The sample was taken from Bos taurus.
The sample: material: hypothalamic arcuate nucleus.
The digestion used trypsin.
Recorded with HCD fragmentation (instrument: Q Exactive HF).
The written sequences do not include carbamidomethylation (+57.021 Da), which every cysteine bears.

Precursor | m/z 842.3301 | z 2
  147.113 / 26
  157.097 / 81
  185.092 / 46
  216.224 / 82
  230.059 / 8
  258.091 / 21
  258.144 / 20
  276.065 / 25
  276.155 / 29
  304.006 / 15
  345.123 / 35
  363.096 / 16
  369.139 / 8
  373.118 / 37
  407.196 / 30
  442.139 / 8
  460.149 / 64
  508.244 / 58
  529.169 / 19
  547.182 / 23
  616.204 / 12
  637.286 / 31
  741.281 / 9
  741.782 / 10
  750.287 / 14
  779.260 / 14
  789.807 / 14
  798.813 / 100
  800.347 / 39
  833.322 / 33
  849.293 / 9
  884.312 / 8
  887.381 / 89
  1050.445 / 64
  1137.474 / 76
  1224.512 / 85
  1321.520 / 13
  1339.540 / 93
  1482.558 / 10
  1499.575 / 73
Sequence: SPCDSSYSYETMEK
Confidence: 99%
Formula: C69H102N16O29S2
Share of listed intensity explained: 91%
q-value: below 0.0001
Protein: Microtubule associated protein 1B (MAP1B, A0A3Q1MTY6)
Residues: 1910-1923
Protein's organism: Bos taurus
Ion assignments:
mz,ion
147.113,y1
276.155,y2
407.196,y3
508.244,y4
637.286,y5
800.347,y6
887.381,y7
1050.445,y8
1137.474,y9
1224.512,y10
1339.540,y11
1499.575,y12
750.287,y12++
798.813,y13++
185.092,b2
345.123,b3
460.149,b4
547.182,b5
884.312,b8
258.144,y2-H2O
1321.520,y11-H2O
741.281,y12-H2O++
789.807,y13-H2O++
442.139,b4-H2O
529.169,b5-H2O
616.204,b6-H2O
779.260,b7-H2O
157.097,a2
833.322,precursor-H2O++
258.091,int. PC
276.065,int. CD
363.096,int. CDS
373.118,int. PCD
741.782,y12-H2O++ isotope